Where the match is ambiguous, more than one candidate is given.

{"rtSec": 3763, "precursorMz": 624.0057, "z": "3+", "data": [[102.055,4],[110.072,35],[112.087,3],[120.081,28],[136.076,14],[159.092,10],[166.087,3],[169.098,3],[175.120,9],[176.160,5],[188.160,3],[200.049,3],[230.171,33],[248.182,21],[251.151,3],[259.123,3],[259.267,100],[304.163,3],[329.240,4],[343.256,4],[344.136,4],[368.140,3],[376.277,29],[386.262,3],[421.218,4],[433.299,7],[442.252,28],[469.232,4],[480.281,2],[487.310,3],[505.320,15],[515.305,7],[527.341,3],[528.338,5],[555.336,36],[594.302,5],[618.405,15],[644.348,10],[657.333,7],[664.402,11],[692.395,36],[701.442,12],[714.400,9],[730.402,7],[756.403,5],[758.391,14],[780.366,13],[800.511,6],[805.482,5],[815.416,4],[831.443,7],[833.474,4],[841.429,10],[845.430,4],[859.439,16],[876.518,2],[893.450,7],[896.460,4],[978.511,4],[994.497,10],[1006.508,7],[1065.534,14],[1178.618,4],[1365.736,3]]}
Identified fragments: immonium E at 102.055, immonium F at 120.081, tag ion at 230.171, b1 at 329.240, y1 at 376.277, b2 at 386.262, a3 at 487.310, y2 at 505.320, b3 at 515.305, y3 at 618.405, b4 at 644.348, y4-CH4SO at 701.442, b5 at 758.391, y5-CH4SO at 800.511, a6 at 831.443, b6-H2O at 841.429, b6 at 859.439, a7 at 978.511, b7 at 1006.508
Sequence: [+229.1629]-VGEENTFVM[+15.9949]LEK[+229.1629]
Assignment confidence: 99%
Modified residues: a TMT 6/10/11-plex tag on the N-terminus, oxidation on M9 and a TMT 6/10/11-plex tag on K12
Elemental formula: C77[13C]8H138N16[15N]2O26S
Monoisotopic mass: 1868.9959 Da
Residues the ladder does not order: V8-M9

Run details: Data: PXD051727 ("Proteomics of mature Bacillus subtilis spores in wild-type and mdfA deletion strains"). Organism: Bacillus subtilis PY79. Recorded for this sample: strain: PY79; material: mature spores; extract: high pH reversed-phase peptide fraction; fraction: 4. The peptides result from digestion with trypsin. Data were collected on Orbitrap Fusion.